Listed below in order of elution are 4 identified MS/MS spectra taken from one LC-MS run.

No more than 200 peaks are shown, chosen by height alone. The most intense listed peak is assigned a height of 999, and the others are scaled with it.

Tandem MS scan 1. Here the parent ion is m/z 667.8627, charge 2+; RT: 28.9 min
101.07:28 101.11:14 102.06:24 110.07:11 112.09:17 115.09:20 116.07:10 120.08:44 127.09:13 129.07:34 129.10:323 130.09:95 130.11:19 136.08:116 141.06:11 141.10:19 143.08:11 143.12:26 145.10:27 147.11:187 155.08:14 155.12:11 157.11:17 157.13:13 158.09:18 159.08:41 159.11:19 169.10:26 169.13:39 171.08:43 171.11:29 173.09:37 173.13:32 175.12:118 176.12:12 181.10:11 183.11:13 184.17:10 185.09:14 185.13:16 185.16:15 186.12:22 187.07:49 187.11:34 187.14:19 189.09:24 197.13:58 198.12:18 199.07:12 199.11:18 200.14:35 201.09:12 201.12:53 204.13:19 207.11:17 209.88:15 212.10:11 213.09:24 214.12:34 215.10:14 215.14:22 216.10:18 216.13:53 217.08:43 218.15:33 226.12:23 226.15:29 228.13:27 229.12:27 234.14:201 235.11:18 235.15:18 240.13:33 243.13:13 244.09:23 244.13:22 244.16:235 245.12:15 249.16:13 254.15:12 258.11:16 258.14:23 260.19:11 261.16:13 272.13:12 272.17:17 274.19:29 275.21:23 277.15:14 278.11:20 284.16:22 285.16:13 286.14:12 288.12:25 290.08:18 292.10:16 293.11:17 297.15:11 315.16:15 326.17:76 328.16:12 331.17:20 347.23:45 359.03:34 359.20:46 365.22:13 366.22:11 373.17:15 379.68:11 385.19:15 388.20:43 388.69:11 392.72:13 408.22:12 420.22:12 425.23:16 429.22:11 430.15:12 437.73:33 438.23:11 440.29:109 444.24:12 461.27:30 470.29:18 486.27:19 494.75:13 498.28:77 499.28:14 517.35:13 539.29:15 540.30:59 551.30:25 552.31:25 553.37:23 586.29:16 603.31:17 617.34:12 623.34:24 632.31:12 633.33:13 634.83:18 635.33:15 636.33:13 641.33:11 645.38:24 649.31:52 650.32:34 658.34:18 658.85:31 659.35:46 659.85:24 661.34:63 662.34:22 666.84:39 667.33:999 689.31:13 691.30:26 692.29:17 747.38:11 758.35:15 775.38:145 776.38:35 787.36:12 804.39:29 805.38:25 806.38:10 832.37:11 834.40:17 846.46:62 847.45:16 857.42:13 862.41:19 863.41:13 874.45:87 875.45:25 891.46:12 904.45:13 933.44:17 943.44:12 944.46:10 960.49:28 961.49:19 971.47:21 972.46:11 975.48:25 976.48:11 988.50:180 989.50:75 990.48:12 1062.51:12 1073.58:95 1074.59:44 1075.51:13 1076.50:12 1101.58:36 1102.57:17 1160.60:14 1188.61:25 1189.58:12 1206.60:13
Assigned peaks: imm K (101.11) | imm R-17 (112.09) | y1-18 (129.10) | y1-17 (130.09) | y1-18 isotope (130.11) | imm Y (136.08) | y1 (147.11) | y2-18 (216.13) | y2 (234.14) | y2 isotope (235.15) | int(NIS-18) (297.15) | int(NIS) (315.16) | int(NVN) (328.16) | b5^2 (331.17) | y3 (347.23) | b6-17^2 (379.68) | b3 (385.19) | b6^2 (388.20) | b6^2 isotope (388.69) | b7-17^2 (429.22) | b7^2 (437.73) | b7^2 isotope (438.23) | y4-17 (444.24) | y4 (461.27) | a4 (470.29) | b8^2 (494.75) | b4 (498.28) | b9^2 (551.30) | b10-17^2 (586.29) | precursor-18^2 (658.85) | precursor-17^2 (659.35) | precursor-17^2 isotope (659.85) | b5 (661.34) | b5 isotope (662.34) | b6 (775.38) | b6 isotope (776.38) | a7 (846.46) | b7-17 (857.42) | b7 (874.45) | b7 isotope (875.45) | a8 (960.49) | b8-17 (971.47) | b8 (988.50) | b8 isotope (989.50) | a9 (1073.58) | a9 isotope (1074.59) | b9 (1101.58) | y10-18 (1160.60) | b10 (1188.61)
Suggested sequence: RNNIYNVNISK, 99%
Mods: none
Chemical formula: C57H95N19O18
Share of listed intensity explained: 36%

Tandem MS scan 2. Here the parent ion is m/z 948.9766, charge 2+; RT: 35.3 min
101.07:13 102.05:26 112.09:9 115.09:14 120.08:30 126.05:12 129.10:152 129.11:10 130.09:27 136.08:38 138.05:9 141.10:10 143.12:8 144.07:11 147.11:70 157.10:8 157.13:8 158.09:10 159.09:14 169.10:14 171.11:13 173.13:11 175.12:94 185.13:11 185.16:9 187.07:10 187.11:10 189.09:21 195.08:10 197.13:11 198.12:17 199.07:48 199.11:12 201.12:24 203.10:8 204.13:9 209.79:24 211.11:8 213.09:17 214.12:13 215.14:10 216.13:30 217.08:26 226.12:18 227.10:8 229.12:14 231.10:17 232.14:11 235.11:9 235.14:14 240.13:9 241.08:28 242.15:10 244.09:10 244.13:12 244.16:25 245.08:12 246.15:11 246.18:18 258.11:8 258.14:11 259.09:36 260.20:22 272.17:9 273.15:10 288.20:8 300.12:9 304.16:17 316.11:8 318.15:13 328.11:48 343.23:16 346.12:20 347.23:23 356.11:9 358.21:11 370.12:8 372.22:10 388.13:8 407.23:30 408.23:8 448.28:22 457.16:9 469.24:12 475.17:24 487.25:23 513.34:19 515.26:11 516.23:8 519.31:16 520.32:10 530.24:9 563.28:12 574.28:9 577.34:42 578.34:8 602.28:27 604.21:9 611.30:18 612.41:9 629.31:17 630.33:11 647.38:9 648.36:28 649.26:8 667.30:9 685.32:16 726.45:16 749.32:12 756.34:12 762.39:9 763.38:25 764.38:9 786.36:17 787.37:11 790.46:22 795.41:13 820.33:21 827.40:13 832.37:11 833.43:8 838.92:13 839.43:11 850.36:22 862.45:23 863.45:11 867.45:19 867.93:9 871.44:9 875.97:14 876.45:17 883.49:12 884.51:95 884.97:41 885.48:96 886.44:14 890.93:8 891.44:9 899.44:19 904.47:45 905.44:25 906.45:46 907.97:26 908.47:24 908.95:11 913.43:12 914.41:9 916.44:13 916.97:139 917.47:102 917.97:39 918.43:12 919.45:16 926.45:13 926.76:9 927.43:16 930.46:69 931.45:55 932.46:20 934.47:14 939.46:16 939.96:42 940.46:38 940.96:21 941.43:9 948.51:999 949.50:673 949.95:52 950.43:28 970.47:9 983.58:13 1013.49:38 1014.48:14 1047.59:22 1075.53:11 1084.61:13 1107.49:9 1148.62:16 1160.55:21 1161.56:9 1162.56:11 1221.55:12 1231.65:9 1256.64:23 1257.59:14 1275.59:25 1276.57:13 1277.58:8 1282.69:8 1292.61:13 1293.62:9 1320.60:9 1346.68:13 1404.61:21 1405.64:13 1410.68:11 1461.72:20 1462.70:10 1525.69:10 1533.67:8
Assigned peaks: a2 (129.10) | y1-17 (130.09) | y1 (147.11) | b2 (157.10) | a3 (216.13) | b3-18 (226.12) | int(GTV-18) (240.13) | b3 (244.13) | int(GTV) (258.14) | y2 (260.20) | int(GSK) (273.15) | int(GLM[Oxidation]) (318.15) | y3-64 (343.23) | b4 (372.22) | y3 (407.23) | b5-18 (469.24) | b5 (487.25) | y5 (577.34) | y5 isotope (578.34) | b6 (602.28) | y6-64 (612.41) | b7-64 (685.32) | y7-64 (726.45) | b7 (749.32) | b8-64 (786.36) | b8-64 isotope (787.37) | y7 (790.46) | y15-64^2 (795.41) | y15^2 (827.40) | b8 (850.36) | y17-17^2 (890.93) | y17-17^2 isotope (891.44) | y17^2 (899.44) | precursor-64^2 (916.97) | precursor-64^2 isotope (917.47) | precursor-18^2 (939.96) | precursor-18^2 isotope (940.46) | precursor-18^2 2nd isotope (940.96) | y10-64 (983.58) | y10 (1047.59) | b11 (1107.49) | y11 (1148.62) | b12 (1221.55) | a13 (1292.61) | a13 isotope (1293.62) | b13 (1320.60) | y13 (1410.68) | y14-64 (1461.72) | y14 (1525.69)
Suggested sequence: VGSKDDM[Oxidation]TGTVNVGLM[Oxidation]LK, 99%
Mods: oxidation on M7 and oxidation on M16
Chemical formula: C78H137N21O29S2
Share of listed intensity explained: 22%

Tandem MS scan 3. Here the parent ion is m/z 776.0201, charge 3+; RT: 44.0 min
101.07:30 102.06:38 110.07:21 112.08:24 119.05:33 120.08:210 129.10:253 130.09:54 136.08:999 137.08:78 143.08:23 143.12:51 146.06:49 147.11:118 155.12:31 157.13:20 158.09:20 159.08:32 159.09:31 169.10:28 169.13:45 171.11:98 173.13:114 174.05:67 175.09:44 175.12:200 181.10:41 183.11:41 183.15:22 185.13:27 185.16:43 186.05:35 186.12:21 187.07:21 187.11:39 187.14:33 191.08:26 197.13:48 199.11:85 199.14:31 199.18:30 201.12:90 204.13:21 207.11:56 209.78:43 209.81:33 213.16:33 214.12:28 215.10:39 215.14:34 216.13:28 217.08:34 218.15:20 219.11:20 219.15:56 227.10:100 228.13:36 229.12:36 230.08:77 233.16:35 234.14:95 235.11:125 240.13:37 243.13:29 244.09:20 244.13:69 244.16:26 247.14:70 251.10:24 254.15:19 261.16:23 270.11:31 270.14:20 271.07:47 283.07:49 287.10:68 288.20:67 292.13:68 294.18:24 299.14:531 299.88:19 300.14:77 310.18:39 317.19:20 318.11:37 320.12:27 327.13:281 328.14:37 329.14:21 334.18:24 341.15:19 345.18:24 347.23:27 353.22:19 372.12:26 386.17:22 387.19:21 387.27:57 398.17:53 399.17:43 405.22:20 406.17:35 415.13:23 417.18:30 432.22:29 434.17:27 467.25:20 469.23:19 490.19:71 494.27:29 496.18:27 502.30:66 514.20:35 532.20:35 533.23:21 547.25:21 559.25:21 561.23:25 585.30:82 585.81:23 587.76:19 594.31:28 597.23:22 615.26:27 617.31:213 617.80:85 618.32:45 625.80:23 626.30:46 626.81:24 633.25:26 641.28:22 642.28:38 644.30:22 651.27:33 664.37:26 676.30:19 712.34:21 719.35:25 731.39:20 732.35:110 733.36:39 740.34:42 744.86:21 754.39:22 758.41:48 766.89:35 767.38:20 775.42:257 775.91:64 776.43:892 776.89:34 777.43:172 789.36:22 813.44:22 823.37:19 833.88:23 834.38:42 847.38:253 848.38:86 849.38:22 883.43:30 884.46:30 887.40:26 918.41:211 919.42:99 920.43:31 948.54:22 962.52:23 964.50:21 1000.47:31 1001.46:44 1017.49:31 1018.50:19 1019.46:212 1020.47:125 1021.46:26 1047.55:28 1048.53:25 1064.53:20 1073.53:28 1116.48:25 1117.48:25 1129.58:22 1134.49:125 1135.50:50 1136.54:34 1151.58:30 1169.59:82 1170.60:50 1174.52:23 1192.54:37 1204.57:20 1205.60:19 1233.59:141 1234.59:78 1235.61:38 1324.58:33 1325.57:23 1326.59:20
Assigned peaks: imm H (110.07) | imm F (120.08) | y1-18 (129.10) | y1-17 (130.09) | imm Y (136.08) | imm Y isotope (137.08) | y1 (147.11) | y2-18 (216.13) | y2 (234.14) | int(PGD) (270.11) | int(NDG) (287.10) | a2 (299.14) | a2 isotope (300.14) | int(DGF) (320.12) | b2 (327.13) | b2 isotope (328.14) | int(VND) (329.14) | int(YAV) (334.18) | y3 (347.23) | int(VNDG) (386.17) | int(YYA) (398.17) | y7-18^2 (405.22) | int(DGFP) (417.18) | int(NDGF) (434.17) | b3 (490.19) | y4 (494.27) | b4 (561.23) | y11-64^2 (585.30) | y11-64^2 isotope (585.81) | y11^2 (617.31) | y6 (664.37) | y13^2 (719.35) | y15^2 (833.88) | y15^2 isotope (834.38) | y16^2 (883.43) | y8 (964.50) | y18^2 (1000.47) | y10 (1136.54) | y11-64 (1169.59) | y11-64 isotope (1170.60) | y11 (1233.59) | y11 isotope (1234.59)
Suggested sequence: YYYAVNDGFPGDHYAVM[Oxidation]ISK, 90%
Mods: oxidation on M17
Chemical formula: C108H148N24O32S
Share of listed intensity explained: 34%

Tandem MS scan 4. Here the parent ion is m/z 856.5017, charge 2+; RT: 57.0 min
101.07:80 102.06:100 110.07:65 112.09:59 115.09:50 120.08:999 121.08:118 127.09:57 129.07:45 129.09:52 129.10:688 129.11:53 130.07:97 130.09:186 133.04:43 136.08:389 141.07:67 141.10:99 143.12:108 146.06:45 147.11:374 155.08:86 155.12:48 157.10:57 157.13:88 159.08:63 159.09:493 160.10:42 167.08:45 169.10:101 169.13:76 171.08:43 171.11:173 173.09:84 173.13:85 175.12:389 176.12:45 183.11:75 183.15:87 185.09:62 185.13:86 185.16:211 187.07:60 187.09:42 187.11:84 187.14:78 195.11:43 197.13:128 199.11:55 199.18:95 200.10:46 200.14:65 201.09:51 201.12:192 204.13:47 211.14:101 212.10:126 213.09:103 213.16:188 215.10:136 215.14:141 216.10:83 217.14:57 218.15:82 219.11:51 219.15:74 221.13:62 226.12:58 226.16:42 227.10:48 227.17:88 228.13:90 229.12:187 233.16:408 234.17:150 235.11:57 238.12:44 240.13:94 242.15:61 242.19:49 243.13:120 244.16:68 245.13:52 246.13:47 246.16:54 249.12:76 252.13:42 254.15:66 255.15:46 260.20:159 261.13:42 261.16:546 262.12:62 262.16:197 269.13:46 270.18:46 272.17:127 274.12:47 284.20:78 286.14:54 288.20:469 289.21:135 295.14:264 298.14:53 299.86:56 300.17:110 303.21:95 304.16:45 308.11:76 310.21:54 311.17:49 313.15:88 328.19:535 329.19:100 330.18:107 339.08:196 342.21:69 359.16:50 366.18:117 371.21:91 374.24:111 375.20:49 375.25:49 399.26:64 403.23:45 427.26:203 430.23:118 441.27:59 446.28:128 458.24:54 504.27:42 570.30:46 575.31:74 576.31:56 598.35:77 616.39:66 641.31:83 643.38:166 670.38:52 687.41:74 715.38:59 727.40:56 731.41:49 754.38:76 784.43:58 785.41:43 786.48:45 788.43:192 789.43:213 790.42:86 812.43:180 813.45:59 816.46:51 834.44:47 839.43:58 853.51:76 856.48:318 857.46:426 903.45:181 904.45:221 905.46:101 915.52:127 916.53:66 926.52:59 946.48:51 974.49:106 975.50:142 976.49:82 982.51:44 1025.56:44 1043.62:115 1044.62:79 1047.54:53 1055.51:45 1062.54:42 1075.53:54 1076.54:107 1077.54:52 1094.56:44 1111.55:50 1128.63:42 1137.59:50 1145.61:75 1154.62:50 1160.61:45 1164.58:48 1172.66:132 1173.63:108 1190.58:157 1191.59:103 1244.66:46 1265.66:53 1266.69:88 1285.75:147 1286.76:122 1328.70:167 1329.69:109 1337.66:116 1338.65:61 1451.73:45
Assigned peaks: imm E (102.06) | y1-18 (129.10) | y1-17 (130.09) | y1 (147.11) | imm W (159.09) | imm W isotope (160.10) | a2 (187.11) | b2 (215.10) | int(VAG) (228.13) | int(AGL) (242.15) | y2-18 (242.19) | y2 (260.20) | b3 (328.19) | b3 isotope (329.19) | a4 (399.26) | b4 (427.26) | int(DLVL) (441.27) | y3 (446.28) | y5 (616.39) | y11^2 (643.38) | y6 (687.41) | y7 (786.48) | y8 (915.52) | y8 isotope (916.53) | b8 (926.52) | y9 (1043.62) | y9 isotope (1044.62) | y10 (1172.66) | y11 (1285.75) | y11 isotope (1286.76)
Suggested sequence: VDLVLEKEVAGLWIK, 99%
Mods: none
Chemical formula: C81H134N18O22
Share of listed intensity explained: 22%

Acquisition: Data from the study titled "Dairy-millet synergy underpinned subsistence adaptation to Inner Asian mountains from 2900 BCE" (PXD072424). Conditions of this sample: organism: Homo sapiens; material: dental calculus; extract: EDTA demineralization, FASP tryptic digest. Proteolytic enzyme: trypsin. Instrument | Q Exactive HF.